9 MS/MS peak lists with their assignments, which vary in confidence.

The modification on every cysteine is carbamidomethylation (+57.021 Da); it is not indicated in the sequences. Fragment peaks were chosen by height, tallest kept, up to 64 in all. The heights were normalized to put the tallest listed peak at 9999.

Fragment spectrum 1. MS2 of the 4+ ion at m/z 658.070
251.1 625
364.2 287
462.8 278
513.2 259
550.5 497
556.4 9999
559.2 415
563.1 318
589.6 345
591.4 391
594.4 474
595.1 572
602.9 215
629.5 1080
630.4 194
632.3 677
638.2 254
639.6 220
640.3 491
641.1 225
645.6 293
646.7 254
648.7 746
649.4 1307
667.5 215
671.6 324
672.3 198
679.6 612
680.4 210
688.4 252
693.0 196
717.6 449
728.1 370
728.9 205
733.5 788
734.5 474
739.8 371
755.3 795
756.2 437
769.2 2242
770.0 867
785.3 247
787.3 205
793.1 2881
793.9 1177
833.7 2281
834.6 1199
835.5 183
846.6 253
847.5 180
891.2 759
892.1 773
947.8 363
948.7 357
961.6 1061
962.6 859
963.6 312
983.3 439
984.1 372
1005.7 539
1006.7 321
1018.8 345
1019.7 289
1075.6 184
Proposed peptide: unidentified
Precursor neutral mass: 2628.251 Da

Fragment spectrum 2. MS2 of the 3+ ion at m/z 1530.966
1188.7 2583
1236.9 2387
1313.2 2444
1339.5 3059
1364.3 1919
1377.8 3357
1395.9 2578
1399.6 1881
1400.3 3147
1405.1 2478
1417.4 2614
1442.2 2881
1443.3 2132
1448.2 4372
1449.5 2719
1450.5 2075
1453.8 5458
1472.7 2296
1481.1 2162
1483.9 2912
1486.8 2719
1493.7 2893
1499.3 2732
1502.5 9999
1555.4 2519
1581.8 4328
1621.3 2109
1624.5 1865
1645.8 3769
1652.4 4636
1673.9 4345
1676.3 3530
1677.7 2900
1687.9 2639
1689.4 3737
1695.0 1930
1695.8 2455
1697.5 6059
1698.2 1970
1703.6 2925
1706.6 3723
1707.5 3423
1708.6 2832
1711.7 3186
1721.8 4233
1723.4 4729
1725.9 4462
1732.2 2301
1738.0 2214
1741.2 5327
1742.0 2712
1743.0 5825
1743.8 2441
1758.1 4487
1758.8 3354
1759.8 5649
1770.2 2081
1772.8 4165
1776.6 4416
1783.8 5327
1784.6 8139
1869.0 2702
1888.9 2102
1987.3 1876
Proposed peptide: unassigned
Precursor neutral mass: 4589.876 Da

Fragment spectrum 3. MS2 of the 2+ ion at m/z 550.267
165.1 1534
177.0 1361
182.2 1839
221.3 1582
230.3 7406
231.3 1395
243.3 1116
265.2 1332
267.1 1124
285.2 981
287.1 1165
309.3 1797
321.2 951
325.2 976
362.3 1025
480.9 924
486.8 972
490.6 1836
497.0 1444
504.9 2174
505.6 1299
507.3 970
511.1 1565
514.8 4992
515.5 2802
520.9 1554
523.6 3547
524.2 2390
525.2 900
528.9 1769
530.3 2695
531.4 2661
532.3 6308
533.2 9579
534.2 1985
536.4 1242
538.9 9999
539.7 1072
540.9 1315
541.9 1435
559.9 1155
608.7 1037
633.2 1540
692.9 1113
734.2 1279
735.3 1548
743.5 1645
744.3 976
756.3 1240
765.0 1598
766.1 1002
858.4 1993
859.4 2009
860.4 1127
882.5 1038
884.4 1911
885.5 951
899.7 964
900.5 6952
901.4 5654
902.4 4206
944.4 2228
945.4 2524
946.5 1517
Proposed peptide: unassigned
Precursor neutral mass: 1098.519 Da

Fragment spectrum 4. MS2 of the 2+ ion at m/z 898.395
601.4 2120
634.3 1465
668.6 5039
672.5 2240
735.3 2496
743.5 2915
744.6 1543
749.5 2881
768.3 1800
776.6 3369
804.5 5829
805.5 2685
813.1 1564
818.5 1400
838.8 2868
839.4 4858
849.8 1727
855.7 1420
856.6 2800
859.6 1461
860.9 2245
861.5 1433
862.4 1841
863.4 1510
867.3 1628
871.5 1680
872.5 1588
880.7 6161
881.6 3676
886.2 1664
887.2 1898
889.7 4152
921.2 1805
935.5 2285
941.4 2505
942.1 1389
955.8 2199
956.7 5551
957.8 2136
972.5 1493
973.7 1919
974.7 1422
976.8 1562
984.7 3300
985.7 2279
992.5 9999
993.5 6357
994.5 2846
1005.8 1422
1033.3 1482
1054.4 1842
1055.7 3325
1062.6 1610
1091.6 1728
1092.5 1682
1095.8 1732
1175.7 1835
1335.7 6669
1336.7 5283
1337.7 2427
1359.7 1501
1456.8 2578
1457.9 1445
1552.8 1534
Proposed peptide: no reliable match
Precursor neutral mass: 1794.775 Da

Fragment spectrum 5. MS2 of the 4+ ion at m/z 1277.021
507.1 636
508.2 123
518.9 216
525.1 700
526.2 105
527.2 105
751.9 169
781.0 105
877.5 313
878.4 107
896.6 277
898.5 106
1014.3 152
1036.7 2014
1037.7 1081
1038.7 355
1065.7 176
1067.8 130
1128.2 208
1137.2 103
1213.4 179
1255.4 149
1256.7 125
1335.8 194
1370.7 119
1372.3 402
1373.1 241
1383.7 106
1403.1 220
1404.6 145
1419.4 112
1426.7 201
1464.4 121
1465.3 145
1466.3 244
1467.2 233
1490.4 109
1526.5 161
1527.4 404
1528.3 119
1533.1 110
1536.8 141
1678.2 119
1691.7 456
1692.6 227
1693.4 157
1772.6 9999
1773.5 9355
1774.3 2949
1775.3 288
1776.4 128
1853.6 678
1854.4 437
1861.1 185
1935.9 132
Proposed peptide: no peptide assigned
Precursor neutral mass: 5104.055 Da

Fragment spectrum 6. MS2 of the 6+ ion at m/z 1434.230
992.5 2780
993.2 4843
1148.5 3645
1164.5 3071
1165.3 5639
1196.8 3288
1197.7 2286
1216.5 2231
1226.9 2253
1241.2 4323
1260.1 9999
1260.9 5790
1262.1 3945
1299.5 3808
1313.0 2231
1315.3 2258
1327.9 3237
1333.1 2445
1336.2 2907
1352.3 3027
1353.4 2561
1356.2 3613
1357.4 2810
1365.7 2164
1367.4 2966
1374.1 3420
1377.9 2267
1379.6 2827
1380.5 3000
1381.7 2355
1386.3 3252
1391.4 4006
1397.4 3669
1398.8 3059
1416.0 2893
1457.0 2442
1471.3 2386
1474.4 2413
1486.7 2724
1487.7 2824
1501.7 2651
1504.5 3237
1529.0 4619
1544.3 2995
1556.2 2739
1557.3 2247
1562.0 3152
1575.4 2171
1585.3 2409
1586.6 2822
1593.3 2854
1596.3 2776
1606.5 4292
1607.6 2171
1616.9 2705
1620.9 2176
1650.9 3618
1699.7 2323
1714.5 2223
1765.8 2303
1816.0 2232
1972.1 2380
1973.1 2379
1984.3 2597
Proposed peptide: no confident match
Precursor neutral mass: 8599.336 Da

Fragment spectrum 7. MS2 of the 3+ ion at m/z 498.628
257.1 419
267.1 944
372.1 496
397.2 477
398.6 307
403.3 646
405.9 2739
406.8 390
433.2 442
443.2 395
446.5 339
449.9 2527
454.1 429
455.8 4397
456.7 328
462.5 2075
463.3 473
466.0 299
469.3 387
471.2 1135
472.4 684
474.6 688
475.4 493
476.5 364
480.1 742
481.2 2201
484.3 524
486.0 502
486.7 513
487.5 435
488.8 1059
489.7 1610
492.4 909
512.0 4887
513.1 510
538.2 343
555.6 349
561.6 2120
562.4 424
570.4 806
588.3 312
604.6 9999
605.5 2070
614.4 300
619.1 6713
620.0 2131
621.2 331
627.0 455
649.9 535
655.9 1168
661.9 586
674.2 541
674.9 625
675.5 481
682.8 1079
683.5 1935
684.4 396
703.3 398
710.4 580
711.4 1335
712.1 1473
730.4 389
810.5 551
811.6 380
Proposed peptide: AGQDVVLPVEKPIK at M+1 (confidence 90%)
Precursor neutral mass: 1492.862 Da (M+1 peak)
Interpreted peaks: 257.1 b3+; 372.1 b4+; 405.9 y7++; 455.8 y12+++; 462.5 y8++; 471.2 b5+; 492.4 precursor-H2O+++; 512.0 y9++; 561.6 y10++; 570.4 b6+; 614.4 y5+; 619.1 y11++; 682.8 y12++; 683.5 b7+; 684.4 b7+ isotope; 711.4 y13++; 810.5 y7+

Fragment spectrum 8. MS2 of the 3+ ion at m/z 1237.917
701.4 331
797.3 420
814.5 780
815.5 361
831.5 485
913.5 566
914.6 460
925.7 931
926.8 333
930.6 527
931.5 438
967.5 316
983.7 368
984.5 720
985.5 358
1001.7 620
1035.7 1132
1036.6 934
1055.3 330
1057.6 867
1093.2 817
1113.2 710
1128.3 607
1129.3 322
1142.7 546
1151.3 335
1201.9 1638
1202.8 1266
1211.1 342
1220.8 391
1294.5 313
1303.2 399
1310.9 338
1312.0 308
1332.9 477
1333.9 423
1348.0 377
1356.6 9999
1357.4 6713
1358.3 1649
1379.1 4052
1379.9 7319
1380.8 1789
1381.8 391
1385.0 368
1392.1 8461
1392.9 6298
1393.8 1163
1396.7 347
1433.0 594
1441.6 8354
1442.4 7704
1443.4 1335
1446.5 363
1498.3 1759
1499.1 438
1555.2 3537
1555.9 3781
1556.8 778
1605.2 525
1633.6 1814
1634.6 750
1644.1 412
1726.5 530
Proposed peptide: NFGEGVNIVAPLVFANPGTYTFACNIEDHCTVGK (confidence 90%)
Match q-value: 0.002; Precursor neutral mass: 3710.729 Da
Interpreted peaks: 831.5 b8+; 913.5 b9-NH3+; 930.6 b9+; 984.5 b10-NH3+; 985.5 b10-NH3+ isotope; 1001.7 b10+; 1035.7 y18++; 1201.9 y21++; 1356.6 y24++; 1392.1 y25++; 1441.6 y26++; 1555.2 y28++

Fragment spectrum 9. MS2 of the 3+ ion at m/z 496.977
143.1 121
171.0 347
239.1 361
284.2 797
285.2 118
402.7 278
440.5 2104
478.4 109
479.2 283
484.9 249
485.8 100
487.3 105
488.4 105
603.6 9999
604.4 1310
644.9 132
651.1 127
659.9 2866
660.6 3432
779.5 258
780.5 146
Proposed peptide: GLLPSIGAVGLHVKK (confidence 60%)
Precursor neutral mass: 1487.909 Da
Interpreted peaks: 171.0 b2+; 284.2 b3+; 402.7 y12+++; 440.5 y13+++; 603.6 y12++; 659.9 y13++

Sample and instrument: The biological material was derived from Chlamydomonas reinhardtii. Recorded for this sample: run type: fraction series; strain: UTEX 2337 (cell wall-less); material: whole cells; extract: nuclear extract (CelLytic PN kit); method: size exclusion fractionation (BioSep-SEC-s4000), Orbitrap Fusion; fraction: 34. Digest: trypsin. Expect fragment mass errors of up to 0.5 m/z.